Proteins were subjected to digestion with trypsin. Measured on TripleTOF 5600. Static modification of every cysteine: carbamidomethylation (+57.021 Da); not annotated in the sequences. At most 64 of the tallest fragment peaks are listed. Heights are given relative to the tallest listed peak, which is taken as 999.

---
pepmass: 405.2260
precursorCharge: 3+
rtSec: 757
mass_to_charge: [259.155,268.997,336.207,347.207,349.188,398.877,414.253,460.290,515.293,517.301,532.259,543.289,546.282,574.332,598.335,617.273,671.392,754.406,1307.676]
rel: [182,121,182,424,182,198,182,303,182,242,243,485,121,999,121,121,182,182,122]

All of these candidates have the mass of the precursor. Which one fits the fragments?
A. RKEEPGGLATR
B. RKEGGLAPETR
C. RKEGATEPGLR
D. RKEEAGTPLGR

Choice A (RKEEPGGLATR). Per candidate, the matched b and y ions number 9 for A, 1 for B, 1 for C and 3 for D.

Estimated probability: 0.99
Fragment ions: y5++ (259.16); y3 (347.21); b6++ (349.19); b3 (414.25); y4 (460.29); a4 (515.29); y5 (517.30); b4 (543.29); y6 (574.33); y7 (671.39)